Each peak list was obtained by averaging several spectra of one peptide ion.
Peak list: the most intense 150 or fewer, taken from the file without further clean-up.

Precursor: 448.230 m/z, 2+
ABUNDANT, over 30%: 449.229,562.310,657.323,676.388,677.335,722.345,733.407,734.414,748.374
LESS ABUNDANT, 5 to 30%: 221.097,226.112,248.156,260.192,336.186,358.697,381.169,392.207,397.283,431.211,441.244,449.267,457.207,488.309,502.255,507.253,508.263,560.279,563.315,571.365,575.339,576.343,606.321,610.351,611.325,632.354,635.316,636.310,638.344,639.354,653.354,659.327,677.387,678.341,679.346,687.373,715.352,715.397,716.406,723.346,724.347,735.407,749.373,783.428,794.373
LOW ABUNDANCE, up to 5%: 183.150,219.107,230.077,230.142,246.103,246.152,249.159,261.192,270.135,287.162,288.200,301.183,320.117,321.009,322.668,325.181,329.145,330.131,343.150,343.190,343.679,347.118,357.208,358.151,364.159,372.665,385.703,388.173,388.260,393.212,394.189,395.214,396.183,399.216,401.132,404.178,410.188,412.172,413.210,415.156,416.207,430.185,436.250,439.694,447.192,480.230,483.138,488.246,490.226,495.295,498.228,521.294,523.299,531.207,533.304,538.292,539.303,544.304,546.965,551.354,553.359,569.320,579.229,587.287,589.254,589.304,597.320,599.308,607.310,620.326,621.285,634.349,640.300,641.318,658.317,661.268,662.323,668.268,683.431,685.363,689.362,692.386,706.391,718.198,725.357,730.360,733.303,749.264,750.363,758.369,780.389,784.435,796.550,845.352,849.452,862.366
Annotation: 677.335 = y7; 748.374 = y8; 562.310 = y6; 749.373 = y8 iso1; 678.341 = y7 iso1; 392.207 = y4; 679.346 = y7 iso2; 563.315 = y6 iso1; 659.327 = y7-H2O; 248.156 = y2; 246.103 = internal GST; 750.363 = y8 iso2; 230.142 = y2-H2O; 343.150 = internal DLGG; 730.360 = y8-H2O; 393.212 = y4 iso1; 219.107 = b2; 544.304 = y6-H2O
Top hit: FADLGGSTK, 0.99
Calculated monoisotopic mass: 894.4447 Da; Share of listed intensity explained: 23%; Residues whose order the peaks leave open: L4-G5, G6-S7, T8-K9

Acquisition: Sample source (organism): Zea mays. Tandem mass spectra were obtained by CID.